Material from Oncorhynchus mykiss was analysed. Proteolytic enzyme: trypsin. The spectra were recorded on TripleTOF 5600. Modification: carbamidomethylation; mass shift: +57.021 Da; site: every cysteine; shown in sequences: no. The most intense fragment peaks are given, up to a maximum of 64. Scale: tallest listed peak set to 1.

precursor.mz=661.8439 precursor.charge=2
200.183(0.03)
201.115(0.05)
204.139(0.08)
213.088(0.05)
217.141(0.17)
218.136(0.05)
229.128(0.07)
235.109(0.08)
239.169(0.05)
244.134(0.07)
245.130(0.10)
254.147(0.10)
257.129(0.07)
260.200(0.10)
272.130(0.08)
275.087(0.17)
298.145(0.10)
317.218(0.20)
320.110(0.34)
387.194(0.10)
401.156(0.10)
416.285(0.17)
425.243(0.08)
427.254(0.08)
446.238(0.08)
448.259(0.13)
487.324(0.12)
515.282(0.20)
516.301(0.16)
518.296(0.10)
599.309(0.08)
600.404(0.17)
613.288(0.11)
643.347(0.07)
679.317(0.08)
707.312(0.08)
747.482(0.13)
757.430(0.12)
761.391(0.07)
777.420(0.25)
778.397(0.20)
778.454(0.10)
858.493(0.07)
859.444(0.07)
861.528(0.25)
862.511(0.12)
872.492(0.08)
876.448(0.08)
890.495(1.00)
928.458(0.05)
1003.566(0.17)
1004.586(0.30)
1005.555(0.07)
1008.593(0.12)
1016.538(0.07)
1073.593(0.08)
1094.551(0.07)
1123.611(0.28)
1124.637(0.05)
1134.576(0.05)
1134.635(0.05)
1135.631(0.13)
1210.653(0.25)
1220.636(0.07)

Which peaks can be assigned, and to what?
260.200: y2
320.110: b3
448.259: y4
777.420: y7
872.492: y8-H2O
890.495: y8
1003.566: y9
1134.635: y10

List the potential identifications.
* GMMILDTLGMLK | 0.99

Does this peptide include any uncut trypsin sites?
Zero.

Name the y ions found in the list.
y2, y4, y7, y8, y9 and y10.

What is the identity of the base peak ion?
m/z 890.495 represents y8, namely the last 8 residues (LDTLGMLK), charge 1+.